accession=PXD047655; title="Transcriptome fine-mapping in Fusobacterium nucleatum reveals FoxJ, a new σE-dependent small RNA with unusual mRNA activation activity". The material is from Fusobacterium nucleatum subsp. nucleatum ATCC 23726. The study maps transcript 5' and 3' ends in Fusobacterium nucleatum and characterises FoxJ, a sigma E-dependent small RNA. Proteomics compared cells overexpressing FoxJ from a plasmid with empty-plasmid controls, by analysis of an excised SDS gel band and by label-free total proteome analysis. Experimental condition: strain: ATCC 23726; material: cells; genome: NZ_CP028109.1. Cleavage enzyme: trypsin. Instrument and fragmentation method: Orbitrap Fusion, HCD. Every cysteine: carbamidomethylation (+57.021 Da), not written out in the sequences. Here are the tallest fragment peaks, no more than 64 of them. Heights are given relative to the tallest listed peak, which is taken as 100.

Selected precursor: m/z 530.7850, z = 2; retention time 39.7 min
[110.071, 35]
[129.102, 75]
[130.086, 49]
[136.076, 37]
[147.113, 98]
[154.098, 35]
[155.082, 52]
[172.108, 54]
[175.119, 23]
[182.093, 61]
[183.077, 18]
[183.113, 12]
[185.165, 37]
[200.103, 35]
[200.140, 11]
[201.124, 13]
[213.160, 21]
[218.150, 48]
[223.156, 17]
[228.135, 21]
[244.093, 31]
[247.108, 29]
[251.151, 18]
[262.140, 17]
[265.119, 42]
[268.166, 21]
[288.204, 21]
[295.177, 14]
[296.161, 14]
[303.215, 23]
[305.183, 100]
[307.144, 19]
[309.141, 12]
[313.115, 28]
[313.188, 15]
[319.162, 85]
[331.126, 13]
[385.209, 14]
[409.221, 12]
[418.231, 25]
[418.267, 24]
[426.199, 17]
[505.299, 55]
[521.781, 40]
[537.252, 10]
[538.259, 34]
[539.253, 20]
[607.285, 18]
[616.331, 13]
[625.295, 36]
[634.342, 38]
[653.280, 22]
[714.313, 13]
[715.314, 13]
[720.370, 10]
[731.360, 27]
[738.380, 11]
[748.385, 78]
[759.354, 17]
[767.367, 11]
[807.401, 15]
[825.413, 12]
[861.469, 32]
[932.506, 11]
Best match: QAINESISAK
Match confidence: 0.50
Also possible: QAINESLSAK [0.50]
Marked peaks (top candidate):
mz,ion
147.11,y1 +K
218.15,y2 +A
305.18,y3 +S
418.27,y4 +I
505.30,y5 +S
634.34,y6 +E
748.39,y7 +N
861.47,y8 +I
932.51,y9 +A
200.10,b2 +QA
313.19,b3 +I
129.10,y1-H2O
130.09,y1-NH3
200.14,y2-H2O
201.12,y2-NH3
616.33,y6-H2O
731.36,y7-NH3
182.09,b2-H2O
183.08,b2-NH3
295.18,b3-H2O
296.16,b3-NH3
409.22,b4-H2O
538.26,b5-H2O
539.25,b5-NH3
625.30,b6-H2O
738.38,b7-H2O
825.41,b8-H2O
172.11,a2
521.78,precursor-H2O^2
228.14,internal IN
244.09,internal NE
313.12,internal NES-H2O
331.13,internal NES